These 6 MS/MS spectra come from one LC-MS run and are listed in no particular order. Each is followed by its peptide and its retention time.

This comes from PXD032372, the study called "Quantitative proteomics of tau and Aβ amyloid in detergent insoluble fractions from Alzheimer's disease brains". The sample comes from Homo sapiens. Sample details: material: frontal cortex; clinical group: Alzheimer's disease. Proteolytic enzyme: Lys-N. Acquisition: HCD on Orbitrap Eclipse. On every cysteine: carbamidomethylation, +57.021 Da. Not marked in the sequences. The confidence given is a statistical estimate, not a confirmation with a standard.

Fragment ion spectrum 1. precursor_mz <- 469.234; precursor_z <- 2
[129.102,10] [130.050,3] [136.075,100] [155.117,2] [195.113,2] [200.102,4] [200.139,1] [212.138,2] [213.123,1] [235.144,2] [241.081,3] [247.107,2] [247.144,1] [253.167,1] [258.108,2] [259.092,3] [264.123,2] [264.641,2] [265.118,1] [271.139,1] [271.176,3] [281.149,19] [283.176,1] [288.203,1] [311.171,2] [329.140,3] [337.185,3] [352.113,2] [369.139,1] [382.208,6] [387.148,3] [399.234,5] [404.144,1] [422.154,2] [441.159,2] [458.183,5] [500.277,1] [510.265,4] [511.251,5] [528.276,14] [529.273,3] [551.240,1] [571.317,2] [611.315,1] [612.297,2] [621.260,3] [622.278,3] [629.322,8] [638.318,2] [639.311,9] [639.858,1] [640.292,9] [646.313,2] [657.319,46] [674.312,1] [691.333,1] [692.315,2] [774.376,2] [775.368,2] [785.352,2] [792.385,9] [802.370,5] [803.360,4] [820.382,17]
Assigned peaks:
281.149	y_2 +YV
200.139	b_2 +KA
271.176	b_3 +A
399.234	b_4 +Q
528.276	b_5 +E
264.641	b_5++
657.319	b_6 +E
820.382	b_7 +Y
253.167	b_3-H2O
382.208	b_4-NH3
510.265	b_5-H2O
511.251	b_5-NH3
639.311	b_6-H2O
640.292	b_6-NH3
802.370	b_7-H2O
803.360	b_7-NH3
629.322	a_6
792.385	a_7
200.102	internal-AQ
241.081	internal-EE-H2O
258.108	internal-QE
259.092	internal-EE
271.139	internal-AAQ
369.139	internal-QEE-H2O
387.148	internal-QEE
404.144	internal-EEY-H2O
422.154	internal-EEY
458.183	internal-AQEE
136.075	Y immonium
Top hit: KAAQEEYV
Est. probability: 99%
RT (min): 25.3

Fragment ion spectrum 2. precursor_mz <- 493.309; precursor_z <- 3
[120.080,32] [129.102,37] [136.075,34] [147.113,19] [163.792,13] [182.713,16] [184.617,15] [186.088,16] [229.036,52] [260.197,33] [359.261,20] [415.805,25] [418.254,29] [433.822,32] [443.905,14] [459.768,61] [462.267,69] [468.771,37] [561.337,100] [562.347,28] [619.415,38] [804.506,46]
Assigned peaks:
147.113	y_1 +K
260.197	y_2 +L
359.261	y_3 +V
619.415	y_5 +FL
804.506	y_7 +GQ
462.267	b_4
561.337	b_5 +V
129.102	y_1-H2O
186.088	internal-GQ
120.080	F immonium
136.075	Y immonium
Top hit: KAYVVLGQFLVLK
Est. probability: 99%
RT (min): 89.0

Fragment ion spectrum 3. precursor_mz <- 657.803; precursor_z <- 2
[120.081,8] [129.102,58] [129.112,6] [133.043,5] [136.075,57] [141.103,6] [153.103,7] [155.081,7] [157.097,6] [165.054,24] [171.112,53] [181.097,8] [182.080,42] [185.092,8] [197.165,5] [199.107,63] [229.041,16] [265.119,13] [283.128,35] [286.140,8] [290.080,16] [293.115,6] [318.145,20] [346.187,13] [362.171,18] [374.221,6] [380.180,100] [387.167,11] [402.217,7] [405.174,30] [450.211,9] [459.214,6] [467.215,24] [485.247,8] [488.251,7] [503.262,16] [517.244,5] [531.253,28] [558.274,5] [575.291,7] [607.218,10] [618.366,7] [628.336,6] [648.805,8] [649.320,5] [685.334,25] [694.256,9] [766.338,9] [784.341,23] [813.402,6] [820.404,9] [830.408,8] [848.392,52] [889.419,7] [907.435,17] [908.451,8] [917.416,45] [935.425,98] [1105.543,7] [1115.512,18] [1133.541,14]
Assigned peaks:
182.080	y_1 +Y
283.128	y_2 +T
380.180	y_3 +P
467.215	y_4 +S
784.341	y_7 +PGY
402.217	b_3 +KIC
531.253	b_4 +E
685.334	b_6 +PG
848.392	b_7 +Y
935.425	b_8 +S
1133.541	b_10 +PT
265.119	y_2-H2O
362.171	y_3-H2O
766.338	y_7-H2O
917.416	b_8-H2O
459.214	b_8-H2O++
1115.512	b_10-H2O
374.221	a_3
503.262	a_4
820.404	a_7
907.435	a_8
648.805	precursor-H2O++
155.081	internal-PG
157.097	internal-SP-CO
171.112	internal-PT-CO
181.097	internal-PT-H2O
185.092	internal-SP
199.107	internal-PT
286.140	internal-SPT
290.080	internal-CE
318.145	internal-PGY
405.174	internal-PGYS
133.043	C(cam) immonium
136.075	Y immonium
Top hit: KICEPGYSPTY
Est. probability: 99%
RT (min): 48.2

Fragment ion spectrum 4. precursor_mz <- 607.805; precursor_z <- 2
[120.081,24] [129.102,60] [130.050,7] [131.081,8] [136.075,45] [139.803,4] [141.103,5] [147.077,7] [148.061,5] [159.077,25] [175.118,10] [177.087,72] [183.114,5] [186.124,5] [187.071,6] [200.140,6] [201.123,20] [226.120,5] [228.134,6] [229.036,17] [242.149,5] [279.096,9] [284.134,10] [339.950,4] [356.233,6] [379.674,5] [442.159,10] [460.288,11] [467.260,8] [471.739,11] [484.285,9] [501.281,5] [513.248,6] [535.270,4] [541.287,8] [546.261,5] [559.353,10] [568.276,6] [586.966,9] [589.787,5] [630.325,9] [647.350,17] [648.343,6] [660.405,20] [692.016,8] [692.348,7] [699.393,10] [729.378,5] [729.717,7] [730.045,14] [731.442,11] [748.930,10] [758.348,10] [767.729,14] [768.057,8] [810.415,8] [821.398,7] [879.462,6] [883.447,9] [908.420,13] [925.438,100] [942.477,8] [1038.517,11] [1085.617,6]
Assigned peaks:
177.087	y_2 +SA
356.233	b_3 +KNL
484.285	b_4 +Q
647.350	b_5 +Y
810.415	b_6 +Y
925.438	b_7 +D
1038.517	b_8 +I
159.077	y_2-H2O
226.120	b_2-NH3
467.260	b_4-NH3
630.325	b_5-NH3
908.420	b_7-NH3
183.114	internal-IS-H2O
200.140	internal-NL-CO
201.123	internal-IS
228.134	internal-NL
242.149	internal-LQ
279.096	internal-YD
442.159	internal-YYD
568.276	internal-LQYY
136.075	Y immonium
Top hit: KNLQYYDISA
Est. probability: 99%
RT (min): 55.6

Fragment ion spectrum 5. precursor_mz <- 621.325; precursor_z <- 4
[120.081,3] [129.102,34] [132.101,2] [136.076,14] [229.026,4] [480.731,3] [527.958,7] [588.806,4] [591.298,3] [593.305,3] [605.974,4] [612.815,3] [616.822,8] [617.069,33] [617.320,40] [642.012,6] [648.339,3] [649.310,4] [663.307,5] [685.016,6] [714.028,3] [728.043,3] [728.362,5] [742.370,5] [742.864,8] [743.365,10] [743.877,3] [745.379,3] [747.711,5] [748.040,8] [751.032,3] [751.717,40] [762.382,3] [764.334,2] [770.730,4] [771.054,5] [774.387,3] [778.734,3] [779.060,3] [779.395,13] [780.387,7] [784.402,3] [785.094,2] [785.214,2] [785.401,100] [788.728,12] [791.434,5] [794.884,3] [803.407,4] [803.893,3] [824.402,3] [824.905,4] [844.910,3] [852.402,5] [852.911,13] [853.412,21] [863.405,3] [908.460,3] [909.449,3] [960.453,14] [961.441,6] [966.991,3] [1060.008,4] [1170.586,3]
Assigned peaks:
132.101	y_1 +L
649.310	y_6
764.334	y_7 +D
863.405	y_8 +V
960.453	y_9 +P
480.731	y_9++
1170.586	y_11 +PI
791.434	y_14++ +RRV
527.958	y_14+++
642.012	y_17+++ +NLD
685.016	y_18+++ +E
728.043	y_19+++ +E
751.717	y_20+++ +A
785.401	y_21+++ +T
784.402	b_21+++
648.339	b_11-NH3++
616.822	precursor-H2O++++
617.069	precursor-NH3++++
617.320	precursor-NH3++++ 13C
Top hit: KTAEENLDRRVPIPVDRSCGGL
Est. probability: 99%
RT (min): 54.1

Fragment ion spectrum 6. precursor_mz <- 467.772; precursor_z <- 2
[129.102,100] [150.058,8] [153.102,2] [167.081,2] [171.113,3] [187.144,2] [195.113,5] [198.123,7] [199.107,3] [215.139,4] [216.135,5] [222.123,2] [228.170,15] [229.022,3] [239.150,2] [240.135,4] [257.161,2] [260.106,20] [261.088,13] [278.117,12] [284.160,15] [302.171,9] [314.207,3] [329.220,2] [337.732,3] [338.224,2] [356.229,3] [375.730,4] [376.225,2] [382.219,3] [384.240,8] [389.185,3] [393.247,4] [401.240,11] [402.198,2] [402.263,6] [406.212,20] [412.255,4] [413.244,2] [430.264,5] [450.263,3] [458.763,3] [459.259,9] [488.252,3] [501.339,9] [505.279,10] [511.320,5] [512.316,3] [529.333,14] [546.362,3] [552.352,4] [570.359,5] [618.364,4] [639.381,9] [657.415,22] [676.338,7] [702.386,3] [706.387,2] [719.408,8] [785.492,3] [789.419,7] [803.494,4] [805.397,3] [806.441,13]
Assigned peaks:
150.058	y_1 +M
278.117	y_2 +Q
406.212	y_3 +K
505.279	y_4 +V
618.364	y_5 +I
719.408	y_6 +T
806.441	y_7 +S
216.135	b_2 +KS
430.264	b_4 +TI
529.333	b_5 +V
329.220	b_6++ +K
785.492	b_7 +Q
393.247	b_7++
260.106	y_2-H2O
261.088	y_2-NH3
389.185	y_3-NH3
488.252	y_4-NH3
702.386	y_6-NH3
789.419	y_7-NH3
198.123	b_2-H2O
199.107	b_2-NH3
412.255	b_4-H2O
413.244	b_4-NH3
511.320	b_5-H2O
512.316	b_5-NH3
384.240	b_7-H2O++
501.339	a_5
458.763	precursor-H2O++
459.259	precursor-NH3++
284.160	internal-STI-H2O
302.171	internal-STI
314.207	internal-TIV
356.229	internal-VKQ
401.240	internal-STIV
Top hit: KSTIVKQM
Est. probability: 99%
RT (min): 21.0